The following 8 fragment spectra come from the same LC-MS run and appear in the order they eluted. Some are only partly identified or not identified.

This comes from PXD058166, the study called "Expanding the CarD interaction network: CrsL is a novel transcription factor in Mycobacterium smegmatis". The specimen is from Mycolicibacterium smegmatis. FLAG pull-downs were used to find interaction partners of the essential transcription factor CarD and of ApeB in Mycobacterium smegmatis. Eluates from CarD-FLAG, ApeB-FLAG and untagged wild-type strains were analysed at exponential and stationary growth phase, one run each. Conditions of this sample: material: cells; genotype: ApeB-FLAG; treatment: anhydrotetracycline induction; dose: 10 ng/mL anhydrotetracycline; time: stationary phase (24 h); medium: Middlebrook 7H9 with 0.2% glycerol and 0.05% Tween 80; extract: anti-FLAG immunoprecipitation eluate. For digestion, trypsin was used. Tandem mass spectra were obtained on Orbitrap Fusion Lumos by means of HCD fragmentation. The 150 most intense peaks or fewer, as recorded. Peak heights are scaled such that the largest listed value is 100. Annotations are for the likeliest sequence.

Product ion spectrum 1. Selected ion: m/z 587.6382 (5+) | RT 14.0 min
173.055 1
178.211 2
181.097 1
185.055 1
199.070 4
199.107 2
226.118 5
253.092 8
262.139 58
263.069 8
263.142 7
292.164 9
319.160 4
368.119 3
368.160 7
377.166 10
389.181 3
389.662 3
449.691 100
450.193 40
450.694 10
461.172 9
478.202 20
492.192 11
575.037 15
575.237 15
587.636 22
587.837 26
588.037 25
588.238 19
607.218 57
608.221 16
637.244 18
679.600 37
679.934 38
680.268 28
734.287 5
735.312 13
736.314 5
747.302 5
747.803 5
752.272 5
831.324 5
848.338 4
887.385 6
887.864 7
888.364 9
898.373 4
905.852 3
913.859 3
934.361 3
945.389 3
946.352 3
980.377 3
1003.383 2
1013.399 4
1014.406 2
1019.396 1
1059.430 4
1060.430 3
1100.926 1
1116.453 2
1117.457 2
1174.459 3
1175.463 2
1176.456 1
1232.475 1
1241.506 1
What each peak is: none
Candidate peptides: not identified

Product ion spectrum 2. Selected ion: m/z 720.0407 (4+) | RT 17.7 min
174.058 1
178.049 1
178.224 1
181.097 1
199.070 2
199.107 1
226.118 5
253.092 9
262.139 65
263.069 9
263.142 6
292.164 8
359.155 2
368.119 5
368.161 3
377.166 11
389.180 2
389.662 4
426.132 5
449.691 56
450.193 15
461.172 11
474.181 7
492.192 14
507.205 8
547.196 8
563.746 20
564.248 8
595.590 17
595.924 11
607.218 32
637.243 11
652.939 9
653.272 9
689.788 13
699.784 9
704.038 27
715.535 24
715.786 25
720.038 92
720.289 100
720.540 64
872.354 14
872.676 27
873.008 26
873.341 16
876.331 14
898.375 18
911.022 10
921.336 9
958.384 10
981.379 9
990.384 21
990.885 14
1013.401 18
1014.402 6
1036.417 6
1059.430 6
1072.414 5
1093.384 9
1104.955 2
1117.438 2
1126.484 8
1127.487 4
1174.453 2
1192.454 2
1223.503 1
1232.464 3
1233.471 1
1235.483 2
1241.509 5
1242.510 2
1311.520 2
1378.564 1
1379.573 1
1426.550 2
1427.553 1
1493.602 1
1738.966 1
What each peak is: none
Candidate peptides: unknown

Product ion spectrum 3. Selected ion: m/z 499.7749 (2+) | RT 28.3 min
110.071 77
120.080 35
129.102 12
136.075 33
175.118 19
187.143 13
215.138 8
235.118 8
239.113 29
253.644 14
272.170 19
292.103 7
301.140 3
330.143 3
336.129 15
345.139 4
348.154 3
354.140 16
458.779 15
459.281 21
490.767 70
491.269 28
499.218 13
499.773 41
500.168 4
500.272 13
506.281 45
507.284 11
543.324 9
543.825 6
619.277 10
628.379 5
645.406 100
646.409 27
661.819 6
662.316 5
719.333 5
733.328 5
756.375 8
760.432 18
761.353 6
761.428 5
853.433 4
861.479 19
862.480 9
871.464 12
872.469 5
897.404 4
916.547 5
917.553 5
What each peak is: [(175.118, "y1"), (645.406, "y5"), (760.432, "y6"), (861.479, "y7"), (239.113, "b2"), (354.140, "b3"), (628.379, "y5-NH3"), (336.129, "b3-H2O"), (490.767, "prec-H2O++"), (499.773, "prec++"), (110.071, "imm H"), (120.080, "imm F"), (491.269, "prec-H2O++ M+1"), (500.272, "prec++ M+1"), (646.409, "y5 M+1"), (862.480, "y7 M+1")]
Candidate peptides:
  HTDPLLFR: fair

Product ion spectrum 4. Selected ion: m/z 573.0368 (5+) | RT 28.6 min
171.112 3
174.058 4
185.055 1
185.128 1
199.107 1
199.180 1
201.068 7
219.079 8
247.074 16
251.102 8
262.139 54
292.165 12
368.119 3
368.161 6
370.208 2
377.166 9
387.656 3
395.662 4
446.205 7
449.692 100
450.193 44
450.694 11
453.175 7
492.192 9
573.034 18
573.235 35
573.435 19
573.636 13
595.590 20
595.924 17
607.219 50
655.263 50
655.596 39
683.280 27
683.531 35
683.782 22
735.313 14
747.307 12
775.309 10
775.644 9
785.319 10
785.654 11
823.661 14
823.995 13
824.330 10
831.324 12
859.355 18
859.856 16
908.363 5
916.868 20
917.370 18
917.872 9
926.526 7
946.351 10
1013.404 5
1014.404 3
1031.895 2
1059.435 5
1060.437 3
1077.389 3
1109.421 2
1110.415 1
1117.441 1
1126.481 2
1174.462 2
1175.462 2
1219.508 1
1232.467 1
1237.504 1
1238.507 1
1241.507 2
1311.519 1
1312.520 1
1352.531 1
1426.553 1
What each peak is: none
Candidate peptides: no reliable match

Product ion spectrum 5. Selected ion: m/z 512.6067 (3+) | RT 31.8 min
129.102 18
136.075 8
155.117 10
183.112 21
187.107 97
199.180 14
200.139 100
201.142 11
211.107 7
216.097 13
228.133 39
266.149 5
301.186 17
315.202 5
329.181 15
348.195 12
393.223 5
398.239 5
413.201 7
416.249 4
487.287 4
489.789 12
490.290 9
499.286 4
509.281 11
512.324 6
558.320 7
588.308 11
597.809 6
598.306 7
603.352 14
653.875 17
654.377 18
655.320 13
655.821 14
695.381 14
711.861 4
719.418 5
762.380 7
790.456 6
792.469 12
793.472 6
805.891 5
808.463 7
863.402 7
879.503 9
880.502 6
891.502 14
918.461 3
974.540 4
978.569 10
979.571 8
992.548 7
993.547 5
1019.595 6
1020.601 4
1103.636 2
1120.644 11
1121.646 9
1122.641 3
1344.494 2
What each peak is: [(588.308, "y6"), (918.461, "y9"), (597.809, "y11++"), (655.320, "y12++"), (711.861, "y13++"), (199.180, "a2"), (136.075, "imm Y"), (598.306, "y11++ M+1"), (655.821, "y12++ M+1")]
Candidate peptides:
  LLDYLDKSPTGSAR: good
Probably mixed in: NLTGGIVALHAATKPA (3+), giving y2 187.107, b2 228.133, y3 315.202, b3 329.181, y4 416.249, y5 487.287, y6 558.320, y7 695.381, y8 808.463, y9 879.503, y10 978.569

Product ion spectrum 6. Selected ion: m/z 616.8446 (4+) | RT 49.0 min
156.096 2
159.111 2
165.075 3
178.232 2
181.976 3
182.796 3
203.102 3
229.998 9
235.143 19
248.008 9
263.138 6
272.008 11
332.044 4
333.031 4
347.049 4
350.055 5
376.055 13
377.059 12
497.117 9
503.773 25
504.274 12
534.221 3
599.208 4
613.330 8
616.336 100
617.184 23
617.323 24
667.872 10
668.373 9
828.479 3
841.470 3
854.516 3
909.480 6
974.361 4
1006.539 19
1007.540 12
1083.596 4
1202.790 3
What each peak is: [(909.480, "y8"), (1006.539, "y9"), (503.773, "y9++"), (263.138, "b2"), (828.479, "b7-NH3"), (235.143, "a2"), (504.274, "y9++ M+1"), (1007.540, "y9 M+1")]
Candidate peptides:
  YVLEIVKESGVQIPGGIIEHQR: tentative

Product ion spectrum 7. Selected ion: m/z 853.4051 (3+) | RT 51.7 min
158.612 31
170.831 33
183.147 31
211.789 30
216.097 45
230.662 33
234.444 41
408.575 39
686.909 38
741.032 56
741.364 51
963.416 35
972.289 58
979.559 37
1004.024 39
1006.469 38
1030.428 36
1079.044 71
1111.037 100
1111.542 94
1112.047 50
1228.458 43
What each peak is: none
Candidate peptides: not identified

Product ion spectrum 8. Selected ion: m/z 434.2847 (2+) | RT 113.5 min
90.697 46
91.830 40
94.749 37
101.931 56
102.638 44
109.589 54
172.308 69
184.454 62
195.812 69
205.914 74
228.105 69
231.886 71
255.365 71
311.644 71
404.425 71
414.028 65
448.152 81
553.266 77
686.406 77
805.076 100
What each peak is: none
Candidate peptides: not identified